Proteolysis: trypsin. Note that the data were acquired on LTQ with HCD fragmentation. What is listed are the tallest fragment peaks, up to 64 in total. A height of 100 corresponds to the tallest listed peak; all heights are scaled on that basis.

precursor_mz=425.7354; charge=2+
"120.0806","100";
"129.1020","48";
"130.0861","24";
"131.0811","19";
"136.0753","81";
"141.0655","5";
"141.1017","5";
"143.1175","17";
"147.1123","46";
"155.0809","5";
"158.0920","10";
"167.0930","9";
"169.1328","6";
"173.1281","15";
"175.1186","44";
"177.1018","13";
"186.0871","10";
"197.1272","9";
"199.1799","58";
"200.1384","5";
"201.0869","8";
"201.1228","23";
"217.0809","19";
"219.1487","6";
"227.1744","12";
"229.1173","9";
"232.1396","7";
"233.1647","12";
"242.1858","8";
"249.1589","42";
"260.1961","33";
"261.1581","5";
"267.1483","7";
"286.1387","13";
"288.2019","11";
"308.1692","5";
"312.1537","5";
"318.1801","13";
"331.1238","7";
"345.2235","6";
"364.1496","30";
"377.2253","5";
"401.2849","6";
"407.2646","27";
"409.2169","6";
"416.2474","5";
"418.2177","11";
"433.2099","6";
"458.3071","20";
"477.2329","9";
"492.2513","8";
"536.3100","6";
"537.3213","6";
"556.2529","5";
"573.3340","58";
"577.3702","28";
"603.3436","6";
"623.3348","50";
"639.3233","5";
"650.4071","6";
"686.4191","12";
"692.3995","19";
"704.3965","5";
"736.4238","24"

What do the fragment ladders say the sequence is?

The precursor appears at m/z 425.7354 with charge 2+; its neutral mass is 849.456 Da.

We read the y series from the C-terminus, starting from water plus a proton (19.018):
y1 147.1123: +128.0945 = K
y2 260.1961: +113.0838 = L/I
y3 407.2646: +147.0685 = F
y5 577.3702: +170.1056 = a gap that fits A + V, or G + L/I (order open)
y6 692.3995: +115.0293 = D
Spacing between the final y ion and MH+: 158.06 = T with the terminal +57.02

What the steps support is [+57.0215]-TD[gap 170.1056]FLK; they leave the rest open. L stands for leucine or isoleucine, which have the same mass.

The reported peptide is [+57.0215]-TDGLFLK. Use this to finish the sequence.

GL accounts for the 170.1056 gap (calc. 170.106).
Peptide mass: 849.460 Da (calculated).

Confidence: highly likely
Labelled peaks:
Imm-F 120.0806
y(1)-H2O 129.1020
y(1)-NH3 130.0861
a(1) 131.0811
y(1) 147.1123
y(2)-H2O 242.1858
y(2) 260.1961
DGL internal 286.1387
GLF internal 318.1801
b(3) 331.1238
y(3) 407.2646
DGLF internal 433.2099
y(5) 577.3702
y(6) 692.3995